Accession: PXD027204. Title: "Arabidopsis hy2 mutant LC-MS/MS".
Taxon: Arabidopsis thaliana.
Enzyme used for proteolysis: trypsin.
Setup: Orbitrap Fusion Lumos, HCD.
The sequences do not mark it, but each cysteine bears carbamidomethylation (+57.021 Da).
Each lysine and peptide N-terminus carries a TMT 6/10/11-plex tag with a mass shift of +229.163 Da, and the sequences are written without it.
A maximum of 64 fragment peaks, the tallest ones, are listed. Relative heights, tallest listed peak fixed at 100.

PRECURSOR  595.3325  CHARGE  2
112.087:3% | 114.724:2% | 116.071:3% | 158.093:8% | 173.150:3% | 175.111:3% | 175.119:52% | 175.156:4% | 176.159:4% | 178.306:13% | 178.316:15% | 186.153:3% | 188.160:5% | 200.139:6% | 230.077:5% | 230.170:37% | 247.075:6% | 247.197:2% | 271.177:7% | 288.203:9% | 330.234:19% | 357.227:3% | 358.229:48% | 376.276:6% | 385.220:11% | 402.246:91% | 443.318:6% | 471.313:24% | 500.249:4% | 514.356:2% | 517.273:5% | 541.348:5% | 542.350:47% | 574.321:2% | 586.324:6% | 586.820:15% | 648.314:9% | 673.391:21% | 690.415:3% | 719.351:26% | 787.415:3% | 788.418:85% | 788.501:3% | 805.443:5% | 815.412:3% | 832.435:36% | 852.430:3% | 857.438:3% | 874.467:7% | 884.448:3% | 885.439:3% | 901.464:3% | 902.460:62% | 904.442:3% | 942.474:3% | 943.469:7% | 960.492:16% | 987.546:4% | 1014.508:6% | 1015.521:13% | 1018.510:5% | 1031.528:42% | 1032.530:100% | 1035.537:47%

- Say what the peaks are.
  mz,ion
112.087,imm(R-NH3)
158.093,y1-NH3+
175.119,y1+
230.077,int DN
230.170,intact tag
247.075,int MD
271.177,y2-NH3+
288.203,y2+
330.234,a1+
358.229,b1+
385.220,y3-NH3+
402.246,y3+
443.318,a2+
471.313,b2+
500.249,y4-NH3+
514.356,a3+
517.273,y4+
542.350,b3+
586.324,prec-H2O++
586.820,prec-NH3++
648.314,y5+
673.391,b4+
719.351,y6+
788.418,b5+
815.412,y7-NH3+
832.435,y7+
874.467,a6+
884.448,b6-H2O+
885.439,b6-NH3+
902.460,b6+

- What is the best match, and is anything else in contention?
  QLAMDNIR
Confidence in the match: almost certain
Alternative assignments: nothing close

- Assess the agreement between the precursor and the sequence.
  Taking 595.3317 as the calculated m/z, the error equals +1.4 ppm.

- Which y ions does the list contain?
  y1, y2, y3, y4, y5, y6 and y7.